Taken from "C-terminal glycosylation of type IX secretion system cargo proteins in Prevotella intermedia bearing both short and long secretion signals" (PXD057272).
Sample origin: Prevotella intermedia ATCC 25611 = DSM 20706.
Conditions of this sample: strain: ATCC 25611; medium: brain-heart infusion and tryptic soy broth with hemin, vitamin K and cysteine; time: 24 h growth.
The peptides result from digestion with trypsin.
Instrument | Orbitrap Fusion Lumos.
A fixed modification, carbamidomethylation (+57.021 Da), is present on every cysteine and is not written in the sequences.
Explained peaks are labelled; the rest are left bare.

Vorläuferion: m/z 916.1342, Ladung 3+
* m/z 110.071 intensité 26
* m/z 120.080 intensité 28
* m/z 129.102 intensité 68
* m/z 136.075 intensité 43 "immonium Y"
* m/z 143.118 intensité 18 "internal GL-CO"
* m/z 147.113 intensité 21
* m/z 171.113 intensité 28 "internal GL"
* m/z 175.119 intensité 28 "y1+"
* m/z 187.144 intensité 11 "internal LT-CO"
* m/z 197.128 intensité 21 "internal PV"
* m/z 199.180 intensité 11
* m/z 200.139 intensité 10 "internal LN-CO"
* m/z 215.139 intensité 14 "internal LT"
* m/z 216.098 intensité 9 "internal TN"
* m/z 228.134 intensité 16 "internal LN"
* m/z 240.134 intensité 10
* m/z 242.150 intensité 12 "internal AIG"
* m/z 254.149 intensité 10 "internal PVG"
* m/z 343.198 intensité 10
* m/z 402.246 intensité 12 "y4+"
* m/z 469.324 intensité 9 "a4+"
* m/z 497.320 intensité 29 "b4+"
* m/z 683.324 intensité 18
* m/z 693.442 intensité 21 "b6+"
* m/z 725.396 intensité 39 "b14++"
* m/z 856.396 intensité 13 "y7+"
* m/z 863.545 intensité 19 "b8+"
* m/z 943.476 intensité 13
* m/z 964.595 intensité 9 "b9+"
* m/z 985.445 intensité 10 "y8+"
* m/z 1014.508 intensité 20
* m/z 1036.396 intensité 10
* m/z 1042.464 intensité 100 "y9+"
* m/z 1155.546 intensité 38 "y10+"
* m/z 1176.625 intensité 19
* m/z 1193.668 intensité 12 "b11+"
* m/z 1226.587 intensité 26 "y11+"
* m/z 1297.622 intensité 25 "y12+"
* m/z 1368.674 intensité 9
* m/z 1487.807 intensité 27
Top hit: RLNIPVGLTNDANAAAIGEM[Dioxidation]QYGVAR (85%); other (15%)
Explained intensity: 67% | Bond coverage: 13 of 25 | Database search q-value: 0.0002 | Organism: Prevotella intermedia | Observed mass: 2745.381 Da | Order not shown by the fragments: R1-I4, P5-V6, G7-L8, N10-D11, A12-A14, M20-Y22, G23-A25